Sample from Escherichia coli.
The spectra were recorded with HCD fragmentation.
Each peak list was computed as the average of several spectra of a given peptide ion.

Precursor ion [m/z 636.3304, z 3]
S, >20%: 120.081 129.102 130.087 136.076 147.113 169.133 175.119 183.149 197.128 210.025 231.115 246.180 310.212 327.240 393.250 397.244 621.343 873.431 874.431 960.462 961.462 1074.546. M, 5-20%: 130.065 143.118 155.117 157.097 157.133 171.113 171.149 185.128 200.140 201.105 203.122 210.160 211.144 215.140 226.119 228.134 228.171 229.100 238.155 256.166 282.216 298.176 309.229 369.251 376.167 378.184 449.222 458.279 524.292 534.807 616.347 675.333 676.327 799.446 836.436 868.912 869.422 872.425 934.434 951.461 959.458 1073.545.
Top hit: KVVMTGPSK(+27.99)DNTPMFVK
P(correct): 65%
Competing matches: KVVMTGPS(+27.99)KDNTPMFVK [30%]
The fragments leave the site open.
Protein: Glyceraldehyde-3-phosphate dehydrogenase A (gapA, P0A9B2) | Location: 116-132
Marked peaks (top candidate):
ion	m/z
imm F	120.081
y(1)-H2O	129.102
y(1)-NH3	130.087
y(1)	147.113
b(3)-H2O^2	155.117
y(3)^2	197.128
b(2)-H2O	210.160
b(2)-NH3	211.144
b(2)	228.171
y(2)	246.180
b(3)-H2O	309.229
b(3)-NH3	310.212
b(3)	327.240
internal PMF	376.167
internal MFV	378.184
y(3)	393.250
b(4)	458.279
y(4)	524.292
b(6)	616.347
y(5)	621.343
y(7)	836.436
b(16)-NH3^2	872.425
y(8)-NH3	934.434
y(8)	951.461